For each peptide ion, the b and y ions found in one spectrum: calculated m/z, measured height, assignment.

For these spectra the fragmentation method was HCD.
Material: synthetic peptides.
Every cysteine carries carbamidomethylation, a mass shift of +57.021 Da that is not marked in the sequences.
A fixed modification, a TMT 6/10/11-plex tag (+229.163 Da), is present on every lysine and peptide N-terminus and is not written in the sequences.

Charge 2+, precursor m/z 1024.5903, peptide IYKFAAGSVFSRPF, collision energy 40
343.254 [999] b1
648.889 [849] b8(2+)
263.139 [839] y2
863.576 [480] b3
506.318 [370] b2
698.424 [370] b9(2+)
1185.605 [360] y11
1038.537 [340] y10
771.958 [230] b10(2+)
1010.644 [220] b4
1081.681 [220] b5
605.373 [210] b7(2+)
896.462 [210] y8
967.500 [200] y9
1296.772 [180] b8
893.524 [140] b12(2+)
1395.840 [110] b9
1705.926 [110] y13
419.240 [100] y3
653.341 [100] y5
1152.718 [100] b6
166.086 [70] y1

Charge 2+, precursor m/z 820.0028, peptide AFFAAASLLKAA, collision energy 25
775.479 [999] b11(2+)
739.960 [919] b10(2+)
666.381 [270] b4
1191.730 [270] y10
973.624 [250] y8
301.207 [240] b1
448.276 [240] b2
737.418 [230] b5
808.456 [210] b6
518.350 [190] y3
595.344 [190] b3
831.550 [180] y6
902.587 [130] y7
895.488 [120] b7
631.434 [110] y4
1044.661 [110] y9

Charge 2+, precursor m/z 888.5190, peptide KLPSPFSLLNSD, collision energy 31
721.463 [999] b9(2+)
664.921 [969] b8(2+)
778.484 [759] b10(2+)
608.379 [529] b7(2+)
822.000 [270] b11(2+)
700.512 [170] b2
564.863 [160] b6(2+)
884.597 [140] b4
587.428 [110] b1
1328.834 [100] b8
1128.718 [90] b6
1215.750 [90] b7
892.441 [70] y8
1076.526 [70] y10
1441.918 [70] b9
335.120 [50] y3
221.077 [30] y2
448.204 [30] y4
1189.610 [30] y11
648.320 [20] y6

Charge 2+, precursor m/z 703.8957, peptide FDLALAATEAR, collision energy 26
246.156 [999] y2
492.266 [779] b2
915.526 [629] y9
1161.635 [539] b9
1030.553 [250] y10
175.119 [230] y1
789.471 [230] b5
377.239 [200] b1
676.387 [200] b4
802.442 [200] y8
860.508 [170] b6
931.545 [170] b7
1232.672 [160] b10
605.350 [150] b3
731.405 [140] y7
618.321 [110] y6
547.283 [60] y5
476.246 [40] y4

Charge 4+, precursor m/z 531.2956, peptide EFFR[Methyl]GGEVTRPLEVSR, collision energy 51
359.213 [999] b1
175.119 [909] y1
700.399 [589] y6
533.780 [579] b7(2+)
506.281 [519] b2
361.219 [390] y3
490.262 [340] y4
262.151 [270] y2
603.346 [260] y5
653.350 [210] b3
507.279 [150] b11(3+)
469.258 [140] b6(2+)
583.314 [100] b8(2+)
650.354 [100] y12(2+)
479.277 [90] y8(2+)
633.838 [60] b9(2+)
412.237 [50] b4(2+)
528.812 [50] y9(2+)
350.703 [40] y6(2+)
1066.552 [40] b7

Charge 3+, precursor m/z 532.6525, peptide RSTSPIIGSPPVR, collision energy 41
612.346 [999] y6
725.430 [649] y7
436.264 [400] b6(2+)
468.293 [400] y4
175.119 [380] y1
379.722 [320] b5(2+)
613.359 [310] b10(2+)
521.316 [240] b8(2+)
564.832 [240] b9(2+)
871.520 [190] b6
555.325 [160] y5
331.195 [150] b4(2+)
371.240 [150] y3
492.806 [130] b7(2+)
661.383 [110] b4
838.515 [110] y8
234.650 [90] y4(2+)
935.567 [90] y9
758.436 [60] b5
193.639 [50] b1(2+)
237.155 [40] b2(2+)
274.187 [40] y2
287.679 [40] b3(2+)
386.271 [30] b1
574.351 [30] b3
473.303 [20] b2
1022.599 [20] y10
1041.625 [20] b8
1128.657 [20] b9
1210.679 [20] y12
1123.647 [10] y11